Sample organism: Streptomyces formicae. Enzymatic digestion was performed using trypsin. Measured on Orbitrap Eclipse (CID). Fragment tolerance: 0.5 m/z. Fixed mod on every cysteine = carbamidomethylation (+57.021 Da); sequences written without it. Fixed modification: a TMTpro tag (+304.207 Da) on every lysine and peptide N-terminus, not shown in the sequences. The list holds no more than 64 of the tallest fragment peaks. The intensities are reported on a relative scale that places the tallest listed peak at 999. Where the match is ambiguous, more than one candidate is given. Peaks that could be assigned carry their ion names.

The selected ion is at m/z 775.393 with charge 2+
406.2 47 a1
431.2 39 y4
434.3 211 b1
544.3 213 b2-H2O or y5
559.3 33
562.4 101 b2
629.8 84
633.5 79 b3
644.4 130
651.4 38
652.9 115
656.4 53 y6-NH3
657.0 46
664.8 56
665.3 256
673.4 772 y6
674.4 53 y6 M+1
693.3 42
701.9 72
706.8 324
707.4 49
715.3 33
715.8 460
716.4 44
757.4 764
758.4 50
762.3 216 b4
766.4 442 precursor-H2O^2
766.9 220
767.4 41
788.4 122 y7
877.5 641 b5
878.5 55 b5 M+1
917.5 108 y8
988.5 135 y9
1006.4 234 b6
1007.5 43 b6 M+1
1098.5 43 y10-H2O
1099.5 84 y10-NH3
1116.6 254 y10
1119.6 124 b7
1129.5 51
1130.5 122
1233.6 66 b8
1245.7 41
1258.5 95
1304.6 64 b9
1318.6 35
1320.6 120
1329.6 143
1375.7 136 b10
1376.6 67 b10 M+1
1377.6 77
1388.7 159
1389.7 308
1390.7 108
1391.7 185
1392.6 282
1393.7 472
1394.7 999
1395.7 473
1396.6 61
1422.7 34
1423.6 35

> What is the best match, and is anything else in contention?
EQAEDEINAAR (very strong, 99%)

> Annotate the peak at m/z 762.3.
The identity of the m/z 762.3 peak is b4: the first 4 residues (EQAE), charge 1+.

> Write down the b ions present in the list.
b1, b2, b3, b4, b5, b6, b7, b8, b9 and b10.

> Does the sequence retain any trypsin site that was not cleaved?
Missed cleavages: none.

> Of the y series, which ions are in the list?
y4, y6, y7, y8, y9 and y10.